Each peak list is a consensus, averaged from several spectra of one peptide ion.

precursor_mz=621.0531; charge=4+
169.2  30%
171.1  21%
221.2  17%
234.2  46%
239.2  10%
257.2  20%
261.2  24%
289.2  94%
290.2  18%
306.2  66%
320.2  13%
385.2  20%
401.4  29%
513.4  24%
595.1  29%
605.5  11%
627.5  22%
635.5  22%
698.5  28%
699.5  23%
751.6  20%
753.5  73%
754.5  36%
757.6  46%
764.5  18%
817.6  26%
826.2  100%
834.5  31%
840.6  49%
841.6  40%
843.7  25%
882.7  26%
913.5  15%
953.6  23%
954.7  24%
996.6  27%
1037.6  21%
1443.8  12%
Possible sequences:
#1 WFAGQQIHASEDDGSVNHTLIR - 0.90
Modifications: none | Monoisotopic mass: 2480.1833 Da | Share of listed intensity explained: 38% | Stretches of unproven order: W1-Q6, A9-D13, G14-V16, H18-T19, L20-R22
Explained peaks:
y3 +LIR: 401.4
y5^2+ +HT: 320.2
y6 +N: 753.5
y9 +GSV: 996.6
y14^2+: 757.6
y15^2+ +H: 826.2
y16^2+ +I: 882.7
y7-H2O: 834.5
a2: 306.2
y6 M+1: 754.5

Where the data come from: The sample originates from Zea mays. Peptides were fragmented with HCD. Fragment tolerance: 0.5 m/z.